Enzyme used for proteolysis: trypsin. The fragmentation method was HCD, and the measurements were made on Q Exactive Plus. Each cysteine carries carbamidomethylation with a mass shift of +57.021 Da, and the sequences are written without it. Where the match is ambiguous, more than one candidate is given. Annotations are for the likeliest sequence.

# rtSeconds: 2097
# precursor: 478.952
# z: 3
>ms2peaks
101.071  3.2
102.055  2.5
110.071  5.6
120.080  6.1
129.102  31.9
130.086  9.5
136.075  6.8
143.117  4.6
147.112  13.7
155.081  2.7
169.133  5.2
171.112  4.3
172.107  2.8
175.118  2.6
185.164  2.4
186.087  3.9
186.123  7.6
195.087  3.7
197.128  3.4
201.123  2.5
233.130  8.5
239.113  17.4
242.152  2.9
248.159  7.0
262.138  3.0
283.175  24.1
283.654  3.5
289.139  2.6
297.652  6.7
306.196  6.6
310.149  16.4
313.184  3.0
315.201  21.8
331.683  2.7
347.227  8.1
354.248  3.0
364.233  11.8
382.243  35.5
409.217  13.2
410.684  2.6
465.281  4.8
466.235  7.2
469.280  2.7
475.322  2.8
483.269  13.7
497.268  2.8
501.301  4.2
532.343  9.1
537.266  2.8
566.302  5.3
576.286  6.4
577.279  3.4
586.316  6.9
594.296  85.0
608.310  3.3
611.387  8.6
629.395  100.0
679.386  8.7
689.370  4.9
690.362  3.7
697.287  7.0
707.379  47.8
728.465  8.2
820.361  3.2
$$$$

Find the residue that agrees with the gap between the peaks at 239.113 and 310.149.
Spacing 71.036 -> alanine (A), residue mass 71.037.

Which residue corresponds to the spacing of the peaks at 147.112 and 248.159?
Observed difference: 101.047. Matching residue: threonine (T). Residue mass: 101.048.

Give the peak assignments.
147.112 [y1]; 248.159 [y2]; 347.227 [y3]; 475.322 [y4]; 532.343 [y5]; 629.395 [y6]; 315.201 [y6^2]; 728.465 [y7]; 239.113 [b2]; 310.149 [b3]; 409.217 [b4]; 466.235 [b5]; 594.296 [b6]; 297.652 [b6^2]; 707.379 [b7]; 129.102 [y1-H2O]; 130.086 [y1-NH3]; 611.387 [y6-H2O]; 306.196 [y6-H2O^2]; 576.286 [b6-H2O]; 289.139 [b6-NH3^2]; 689.370 [b7-H2O]; 566.302 [a6]; 679.386 [a7]; 143.117 [int AV-CO]; 155.081 [int PG]; 169.133 [int VP-CO]; 171.112 [int AV]; 186.087 [int GQ]; 186.123 [int GK]; 197.128 [int VP]; 201.123 [int VT]; 283.175 [int PGK]; 382.243 [int VPGK]; 101.071 [Imm-Q]; 110.071 [Imm-H]

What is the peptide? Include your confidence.
  THAVGQIVPGKVTK, probability 99%

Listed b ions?
b2, b3, b4, b5, b6 and b7.